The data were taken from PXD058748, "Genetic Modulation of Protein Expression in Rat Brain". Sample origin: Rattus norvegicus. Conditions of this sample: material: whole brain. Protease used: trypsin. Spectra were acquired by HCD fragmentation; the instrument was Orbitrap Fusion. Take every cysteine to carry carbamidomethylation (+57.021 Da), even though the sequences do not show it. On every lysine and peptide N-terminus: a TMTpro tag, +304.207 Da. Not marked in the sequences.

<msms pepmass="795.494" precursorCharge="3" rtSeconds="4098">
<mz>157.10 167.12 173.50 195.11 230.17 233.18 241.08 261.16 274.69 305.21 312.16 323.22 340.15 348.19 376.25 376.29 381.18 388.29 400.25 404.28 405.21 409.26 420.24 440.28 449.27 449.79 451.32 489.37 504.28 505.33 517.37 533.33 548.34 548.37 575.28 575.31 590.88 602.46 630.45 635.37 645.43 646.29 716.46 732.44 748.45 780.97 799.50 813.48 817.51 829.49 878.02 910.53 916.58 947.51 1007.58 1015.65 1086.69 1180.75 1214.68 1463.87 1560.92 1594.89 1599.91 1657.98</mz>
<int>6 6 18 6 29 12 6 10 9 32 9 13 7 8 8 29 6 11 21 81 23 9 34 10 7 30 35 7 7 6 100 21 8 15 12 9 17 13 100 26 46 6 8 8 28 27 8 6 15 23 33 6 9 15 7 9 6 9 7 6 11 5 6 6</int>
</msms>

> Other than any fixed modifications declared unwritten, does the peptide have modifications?
Modifications to report: none.

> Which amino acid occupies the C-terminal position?
It is lysine (K).

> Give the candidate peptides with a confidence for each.
* VLLPPPPADKPAEK (prob. 0.99)

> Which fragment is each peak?
517.37 b2
630.45 b3
404.28 b1
451.32 y1
878.02 y11(2+)
305.21 whole tag
376.29 a1
748.45 y4
780.97 y9(2+)
829.49 y10(2+)
590.88 y5(2+)
602.46 a3
575.28 int(PPPPAD)
1560.92 y9
1180.75 y5
548.34 int(DK)
732.44 y8(2+)
489.37 a2
381.18 int(PPAD)
167.12 int(PP-28)
195.11 int(PP)
813.48 int(PPADK)
1463.87 y8
1657.98 y10
910.53 int(PPPADK)